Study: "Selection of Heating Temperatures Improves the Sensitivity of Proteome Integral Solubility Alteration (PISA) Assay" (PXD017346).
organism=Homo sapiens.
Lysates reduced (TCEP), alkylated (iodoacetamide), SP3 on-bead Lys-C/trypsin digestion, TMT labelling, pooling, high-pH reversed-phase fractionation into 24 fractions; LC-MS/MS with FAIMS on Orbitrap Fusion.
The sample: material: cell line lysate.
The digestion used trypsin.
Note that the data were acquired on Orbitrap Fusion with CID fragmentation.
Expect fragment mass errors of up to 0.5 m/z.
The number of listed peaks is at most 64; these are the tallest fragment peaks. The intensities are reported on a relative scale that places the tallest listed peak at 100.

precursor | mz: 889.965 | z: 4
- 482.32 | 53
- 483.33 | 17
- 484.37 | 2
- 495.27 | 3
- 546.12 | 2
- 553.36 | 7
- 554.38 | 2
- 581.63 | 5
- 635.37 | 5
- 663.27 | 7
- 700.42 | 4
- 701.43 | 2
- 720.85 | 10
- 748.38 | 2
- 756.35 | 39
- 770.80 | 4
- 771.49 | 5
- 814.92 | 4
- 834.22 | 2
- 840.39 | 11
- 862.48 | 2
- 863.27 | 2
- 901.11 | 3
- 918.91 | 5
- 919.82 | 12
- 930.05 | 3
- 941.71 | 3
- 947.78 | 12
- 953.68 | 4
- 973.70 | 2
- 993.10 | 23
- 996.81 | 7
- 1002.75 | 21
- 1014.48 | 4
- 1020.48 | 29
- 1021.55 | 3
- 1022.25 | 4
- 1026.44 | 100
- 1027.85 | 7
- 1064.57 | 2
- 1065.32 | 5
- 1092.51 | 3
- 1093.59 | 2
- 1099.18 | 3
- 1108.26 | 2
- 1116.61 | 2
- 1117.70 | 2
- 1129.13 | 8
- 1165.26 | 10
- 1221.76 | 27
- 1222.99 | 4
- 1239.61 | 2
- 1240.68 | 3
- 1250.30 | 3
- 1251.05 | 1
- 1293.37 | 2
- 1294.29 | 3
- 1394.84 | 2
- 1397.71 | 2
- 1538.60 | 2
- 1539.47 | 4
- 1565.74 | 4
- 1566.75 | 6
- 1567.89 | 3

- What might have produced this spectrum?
  [+229.1629]-GPSPRPPATAYDAPASAFGSSLLGSGGSAFAPPLR (99%)

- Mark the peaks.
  {"482.32": "y4", "483.33": "y4 M+1", "495.27": "b8 2+", "553.36": "y5", "554.38": "y5 M+1", "700.42": "y6", "701.43": "y6 M+1", "720.85": "b12 2+", "756.35": "b13 2+", "771.49": "y7", "840.39": "b15 2+ or y8-H2O", "918.91": "b17 2+", "1116.61": "y12", "1117.70": "y12 M+1"}

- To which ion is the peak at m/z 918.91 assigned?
  m/z 918.91 is b17 2+: the first 17 residues (GPSPRPPATAYDAPASA), charge 2+.

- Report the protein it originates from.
  RelA-associated inhibitor (PPP1R13L, Q8WUF5), residues 201 to 235.